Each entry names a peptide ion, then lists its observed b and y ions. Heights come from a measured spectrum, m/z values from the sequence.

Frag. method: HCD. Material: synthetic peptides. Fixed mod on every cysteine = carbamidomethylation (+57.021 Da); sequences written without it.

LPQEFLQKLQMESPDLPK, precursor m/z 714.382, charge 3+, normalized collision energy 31
mz:147.113; I:17.0; assignment:y_1 / mz:211.144; I:21.0; assignment:b_2 / mz:244.166; I:100.0; assignment:y_2 / mz:339.203; I:3.0; assignment:b_3 / mz:357.250; I:35.0; assignment:y_3 / mz:468.245; I:14.0; assignment:b_4 /
mz:492.779; I:12.0; assignment:b_8²⁺ / mz:569.329; I:25.0; assignment:y_5 / mz:615.314; I:25.0; assignment:b_5 / mz:643.345; I:21.0; assignment:y_11²⁺ / mz:656.361; I:34.0; assignment:y_6 / mz:707.374; I:11.0; assignment:y_12²⁺ /
mz:728.398; I:4.0; assignment:b_6 / mz:763.916; I:14.0; assignment:y_13²⁺ / mz:785.404; I:24.0; assignment:y_7 / mz:786.908; I:3.0; assignment:b_13²⁺ / mz:837.450; I:27.0; assignment:y_14²⁺ / mz:856.456; I:15.0; assignment:b_7 /
mz:892.948; I:18.0; assignment:b_15²⁺ / mz:901.971; I:27.0; assignment:y_15²⁺ / mz:916.444; I:53.0; assignment:y_8 / mz:966.001; I:26.0; assignment:y_16²⁺ / mz:984.551; I:11.0; assignment:b_8 / mz:1014.527; I:15.0; assignment:y_17²⁺ /
mz:1044.503; I:32.0; assignment:y_9 / mz:1157.587; I:23.0; assignment:y_10 / mz:1285.682; I:10.0; assignment:y_11

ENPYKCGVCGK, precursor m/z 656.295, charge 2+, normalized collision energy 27
mz:147.113; I:2.0; assignment:y_1 / mz:204.134; I:8.0; assignment:y_2 / mz:244.093; I:12.0; assignment:b_2 / mz:341.146; I:2.0; assignment:b_3 / mz:364.165; I:12.0; assignment:y_3 / mz:463.233; I:2.0; assignment:y_4 /
mz:504.209; I:2.0; assignment:b_4 / mz:520.255; I:7.0; assignment:y_5 / mz:534.752; I:100.0; assignment:y_9²⁺ / mz:591.773; I:16.0; assignment:y_10²⁺ / mz:680.285; I:20.0; assignment:y_6 / mz:792.334; I:1.0; assignment:b_6 /
mz:808.380; I:13.0; assignment:y_7 / mz:948.424; I:3.0; assignment:b_8 / mz:971.444; I:6.0; assignment:y_8 / mz:1068.496; I:25.0; assignment:y_9 / mz:1108.455; I:1.0; assignment:b_9 / mz:1165.476; I:2.0; assignment:b_10

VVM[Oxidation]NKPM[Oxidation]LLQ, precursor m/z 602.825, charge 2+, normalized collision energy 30
mz:147.076; I:100.0; assignment:y_1 / mz:199.144; I:16.0; assignment:b_2 / mz:260.160; I:28.0; assignment:y_2 / mz:346.180; I:7.0; assignment:b_3 / mz:373.245; I:1.0; assignment:y_3 / mz:416.706; I:6.0; assignment:b_7²⁺ /
mz:430.239; I:1.0; assignment:y_7²⁺ / mz:460.222; I:2.0; assignment:b_4 / mz:473.248; I:11.0; assignment:b_8²⁺ / mz:503.757; I:3.0; assignment:y_8²⁺ / mz:529.790; I:2.0; assignment:b_9²⁺ / mz:553.291; I:3.0; assignment:y_9²⁺ /
mz:588.317; I:2.0; assignment:b_5 / mz:617.333; I:10.0; assignment:y_5 / mz:832.406; I:6.0; assignment:b_7 / mz:859.471; I:11.0; assignment:y_7 / mz:945.490; I:15.0; assignment:b_8 / mz:1006.506; I:17.0; assignment:y_8 /
mz:1058.574; I:10.0; assignment:b_9 / mz:1105.574; I:2.0; assignment:y_9